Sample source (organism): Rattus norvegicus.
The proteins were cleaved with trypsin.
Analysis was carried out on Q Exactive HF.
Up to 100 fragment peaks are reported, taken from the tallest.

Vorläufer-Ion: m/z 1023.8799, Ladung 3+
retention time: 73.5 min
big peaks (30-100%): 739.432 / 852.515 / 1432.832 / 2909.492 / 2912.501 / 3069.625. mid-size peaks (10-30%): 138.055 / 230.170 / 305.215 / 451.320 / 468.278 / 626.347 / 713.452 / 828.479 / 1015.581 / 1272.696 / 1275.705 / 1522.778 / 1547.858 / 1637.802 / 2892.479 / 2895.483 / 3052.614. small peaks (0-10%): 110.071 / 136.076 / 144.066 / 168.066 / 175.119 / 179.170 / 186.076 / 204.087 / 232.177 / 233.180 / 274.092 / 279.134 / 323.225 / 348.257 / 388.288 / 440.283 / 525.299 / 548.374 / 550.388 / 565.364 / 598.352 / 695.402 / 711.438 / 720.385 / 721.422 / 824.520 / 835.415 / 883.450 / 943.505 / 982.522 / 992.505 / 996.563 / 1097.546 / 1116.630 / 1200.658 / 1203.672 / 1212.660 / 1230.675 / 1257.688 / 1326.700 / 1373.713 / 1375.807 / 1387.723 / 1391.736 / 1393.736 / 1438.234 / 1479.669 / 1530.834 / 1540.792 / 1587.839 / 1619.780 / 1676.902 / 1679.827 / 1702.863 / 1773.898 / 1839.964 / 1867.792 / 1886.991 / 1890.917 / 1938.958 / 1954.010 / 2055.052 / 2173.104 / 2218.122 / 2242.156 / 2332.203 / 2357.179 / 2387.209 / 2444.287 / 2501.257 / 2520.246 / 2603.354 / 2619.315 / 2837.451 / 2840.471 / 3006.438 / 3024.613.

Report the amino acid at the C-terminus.
Lysine (K).

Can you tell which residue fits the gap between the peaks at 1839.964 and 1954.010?
Spacing 114.046 -> asparagine (N), residue mass 114.043.

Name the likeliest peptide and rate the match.
[+304.2071]-YGTLIYTNYEN[+0.9840]GK[+304.2071]DDYVK[+304.2071] [0.99]

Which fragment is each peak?
- 451.320: y1
- 550.388: y2
- 713.452: y3
- 828.479: y4
- 943.505: y5
- 1375.807: y6
- 1432.832: y7
- 1547.858: y8
- 1676.902: y9
- 1839.964: y10
- 1954.010: y11
- 2055.052: y12
- 2218.122: y13
- 2444.287: y15
- 468.278: b1
- 525.299: b2
- 626.347: b3
- 739.432: b4
- 852.515: b5
- 1015.581: b6
- 1116.630: b7
- 1230.675: b8
- 1393.736: b9
- 1522.778: b10
- 1637.802: b11
- 2242.156: b14
- 2357.179: b15
- 2520.246: b16
- 2619.315: b17
- 1530.834: y8-NH3
- 721.422: b4-H2O
- 1212.660: b8-H2O
- 1619.780: b11-H2O
- 440.283: a1
- 598.352: a3
- 711.438: a4
- 824.520: a5
- 3069.625: prec
- 720.385: N[+0.9840]GK[+304.2071]D internal
- 136.076: imm Y
- 305.215: whole tag

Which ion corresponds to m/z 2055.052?
The peak at m/z 2055.052 is assigned to y12, which represents the last 12 residues (TNYENGKDDYVK), charge 1+.

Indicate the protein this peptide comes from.
Glutathione S-transferase P (Gstp1, P04906), residues 104 to 121.